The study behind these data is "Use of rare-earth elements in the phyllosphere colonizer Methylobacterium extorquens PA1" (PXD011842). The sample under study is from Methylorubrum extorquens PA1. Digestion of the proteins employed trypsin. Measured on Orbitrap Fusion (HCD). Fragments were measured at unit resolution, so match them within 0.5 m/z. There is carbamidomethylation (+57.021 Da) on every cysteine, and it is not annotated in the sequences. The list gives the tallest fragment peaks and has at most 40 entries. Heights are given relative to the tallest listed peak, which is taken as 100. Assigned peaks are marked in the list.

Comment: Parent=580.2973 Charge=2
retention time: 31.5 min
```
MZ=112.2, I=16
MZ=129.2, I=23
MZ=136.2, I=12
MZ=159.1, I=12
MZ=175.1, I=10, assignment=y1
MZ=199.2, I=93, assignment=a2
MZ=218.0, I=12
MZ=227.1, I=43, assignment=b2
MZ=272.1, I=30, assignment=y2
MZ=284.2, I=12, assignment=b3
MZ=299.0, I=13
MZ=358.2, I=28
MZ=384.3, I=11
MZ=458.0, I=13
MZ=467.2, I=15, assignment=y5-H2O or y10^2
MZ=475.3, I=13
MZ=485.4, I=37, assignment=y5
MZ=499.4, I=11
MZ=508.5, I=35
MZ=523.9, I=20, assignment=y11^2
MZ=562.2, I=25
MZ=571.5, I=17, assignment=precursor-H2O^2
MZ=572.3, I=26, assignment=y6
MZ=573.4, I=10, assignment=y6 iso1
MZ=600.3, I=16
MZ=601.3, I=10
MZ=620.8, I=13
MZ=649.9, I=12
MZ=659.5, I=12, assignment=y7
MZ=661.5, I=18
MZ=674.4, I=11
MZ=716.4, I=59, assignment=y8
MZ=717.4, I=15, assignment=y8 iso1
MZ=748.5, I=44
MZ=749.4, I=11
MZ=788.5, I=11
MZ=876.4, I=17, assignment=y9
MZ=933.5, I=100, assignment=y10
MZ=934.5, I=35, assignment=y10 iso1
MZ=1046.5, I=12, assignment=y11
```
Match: ILGCGSSGGVPR
Confidence: near certain, 99%
Modified residues: only the fixed ones
Formula: C47H82N16O16S
Calculated mass: 1158.5815 Da
Error: -1.3 ppm
Bond coverage: 9 of 11
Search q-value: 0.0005
Stretches of unproven order: G8-V10